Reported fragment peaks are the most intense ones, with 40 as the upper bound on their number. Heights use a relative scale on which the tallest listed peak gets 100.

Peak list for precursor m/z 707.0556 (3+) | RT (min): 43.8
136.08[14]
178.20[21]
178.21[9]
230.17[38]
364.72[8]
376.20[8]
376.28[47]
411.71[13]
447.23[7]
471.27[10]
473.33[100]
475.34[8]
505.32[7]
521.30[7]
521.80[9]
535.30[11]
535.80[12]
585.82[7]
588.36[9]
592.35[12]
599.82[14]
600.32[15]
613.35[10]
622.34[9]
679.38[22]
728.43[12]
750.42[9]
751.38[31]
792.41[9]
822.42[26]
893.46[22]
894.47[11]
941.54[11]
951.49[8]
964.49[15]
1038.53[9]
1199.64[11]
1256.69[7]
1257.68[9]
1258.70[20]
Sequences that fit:
#1 [+229.1629]-RAAAEVNQEYGLDPK[+229.1629] | 99%
Molecular formula: C87[13C]8H153N23[15N]2O29
Calculated monoisotopic mass: 2118.1475 Da
Precursor mass error: -1.2 ppm
Explained intensity: 47%
Protein: Fumarate hydratase, mitochondrial (Fh, P97807)
Measured neutral mass: 2118.145 Da
Residues the ladder does not order: R1-E5, V6-N7, Y10-L12
Marked peaks:
136.08[14] = imm Y
178.20[21] = unassigned
178.21[9] = unassigned
230.17[38] = cleaved tag
364.72[8] = b5^2
376.20[8] = unassigned
376.28[47] = y1
411.71[13] = unassigned
447.23[7] = unassigned
471.27[10] = b7^2
473.33[100] = y2
475.34[8] = unassigned
505.32[7] = unassigned
521.30[7] = unassigned
521.80[9] = unassigned
535.30[11] = b8^2
535.80[12] = b8^2 iso1
585.82[7] = unassigned
588.36[9] = y3
592.35[12] = unassigned
599.82[14] = b9^2
600.32[15] = b9^2 iso1
613.35[10] = unassigned
622.34[9] = unassigned
679.38[22] = unassigned
728.43[12] = b5
750.42[9] = unassigned
751.38[31] = unassigned
792.41[9] = unassigned
822.42[26] = unassigned
893.46[22] = unassigned
894.47[11] = unassigned
941.54[11] = b7
951.49[8] = unassigned
964.49[15] = unassigned
1038.53[9] = unassigned
1199.64[11] = unassigned
1256.69[7] = unassigned
1257.68[9] = unassigned
1258.70[20] = unassigned

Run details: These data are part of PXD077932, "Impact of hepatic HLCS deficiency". The analysed material came from Mus musculus. Peptides were produced with trypsin as the protease. MS/MS on Orbitrap Fusion Lumos, fragmentation by HCD.